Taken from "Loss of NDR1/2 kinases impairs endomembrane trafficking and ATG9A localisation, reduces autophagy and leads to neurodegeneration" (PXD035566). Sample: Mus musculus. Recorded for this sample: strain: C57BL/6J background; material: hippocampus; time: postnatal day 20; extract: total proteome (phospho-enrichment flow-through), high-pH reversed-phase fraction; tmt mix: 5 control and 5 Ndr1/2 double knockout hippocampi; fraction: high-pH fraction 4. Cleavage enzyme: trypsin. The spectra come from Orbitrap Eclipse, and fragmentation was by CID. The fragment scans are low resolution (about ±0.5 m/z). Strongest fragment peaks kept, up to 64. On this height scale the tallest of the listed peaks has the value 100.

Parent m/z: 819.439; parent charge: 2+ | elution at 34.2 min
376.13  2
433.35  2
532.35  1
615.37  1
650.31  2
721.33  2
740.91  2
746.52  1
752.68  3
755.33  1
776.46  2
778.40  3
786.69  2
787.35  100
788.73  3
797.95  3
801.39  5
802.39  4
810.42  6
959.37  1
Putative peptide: (tmt)-EAGYATHM(ox)VGK(tmt)
Estimated confidence: high, 90%
Also possible: nothing close
Mods: a TMT 6/10/11-plex tag on the N-terminus, oxidation on M8 and a TMT 6/10/11-plex tag on K11
Elemental formula: C66[13C]8H118N16[15N]2O21S
Intensity explained: 7%
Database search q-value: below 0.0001
Protein match: Arylsulfatase B (Arsb, P50429)
Position in protein: 136-146
Species: Mus musculus
Observed mass: 1636.863 Da
Order not shown by the fragments: E1-Y4, T6-M8, V9-K11
Peak annotations:
* 810.42 = parent-H2O++
* 650.31 = b4+
* 721.33 = b5+
* 532.35 = y3+